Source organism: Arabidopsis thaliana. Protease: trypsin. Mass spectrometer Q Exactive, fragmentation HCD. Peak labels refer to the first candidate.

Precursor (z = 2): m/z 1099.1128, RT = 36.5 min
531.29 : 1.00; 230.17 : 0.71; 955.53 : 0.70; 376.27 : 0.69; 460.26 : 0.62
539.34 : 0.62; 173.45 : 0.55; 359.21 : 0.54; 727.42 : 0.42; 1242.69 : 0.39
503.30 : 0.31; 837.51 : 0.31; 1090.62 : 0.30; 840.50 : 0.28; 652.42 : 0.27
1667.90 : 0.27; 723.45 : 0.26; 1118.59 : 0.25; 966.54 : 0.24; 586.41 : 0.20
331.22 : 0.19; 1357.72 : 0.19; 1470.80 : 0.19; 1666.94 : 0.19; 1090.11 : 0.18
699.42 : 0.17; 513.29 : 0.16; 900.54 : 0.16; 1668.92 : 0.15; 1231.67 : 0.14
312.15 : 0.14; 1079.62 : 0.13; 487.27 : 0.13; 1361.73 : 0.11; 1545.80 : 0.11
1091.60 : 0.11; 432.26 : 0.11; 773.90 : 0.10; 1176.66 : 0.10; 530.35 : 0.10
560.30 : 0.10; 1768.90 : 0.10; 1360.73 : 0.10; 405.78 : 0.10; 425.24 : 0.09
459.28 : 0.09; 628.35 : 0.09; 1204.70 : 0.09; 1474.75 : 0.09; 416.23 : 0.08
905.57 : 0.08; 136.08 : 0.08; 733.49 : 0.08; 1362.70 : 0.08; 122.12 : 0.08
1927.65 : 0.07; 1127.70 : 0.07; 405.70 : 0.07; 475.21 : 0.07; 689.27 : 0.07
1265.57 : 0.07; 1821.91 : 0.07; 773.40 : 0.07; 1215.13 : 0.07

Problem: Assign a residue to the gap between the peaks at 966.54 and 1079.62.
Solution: The gap is 113.08, which matches leucine or isoleucine (L/I), residue mass 113.08.

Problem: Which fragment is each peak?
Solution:
136.08 → Imm-Y
230.17 → cleaved tag
331.22 → a1
359.21 → b1
376.27 → y1
425.24 → internal-PVLD
432.26 → a2
460.26 → b2
503.30 → a3
513.29 → b3-18
531.29 → b3
539.34 → y2
628.35 → b4
652.42 → y3
699.42 → a5
723.45 → y4
727.42 → b5
837.51 → y5
840.50 → b6
955.53 → b7
966.54 → y6
1079.62 → y7
1090.11 → parent-18^2+
1090.62 → parent-17^2+
1118.59 → b8
1231.67 → b9
1242.69 → y8
1357.72 → y9
1360.73 → b10
1361.73 → b10 iso1
1470.80 → y10
1474.75 → b11
1545.80 → b12
1666.94 → y12
1821.91 → b14

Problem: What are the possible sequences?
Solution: (+229.16)-ETAPVLDYLENALYK(+229.16) (prob. 0.99)

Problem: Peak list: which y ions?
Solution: y1, y2, y3, y4, y5, y6, y7, y8, y9, y10 and y12.

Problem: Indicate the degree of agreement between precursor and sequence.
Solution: Using the theoretical m/z of 1099.1115, one obtains an error of +1.2 ppm.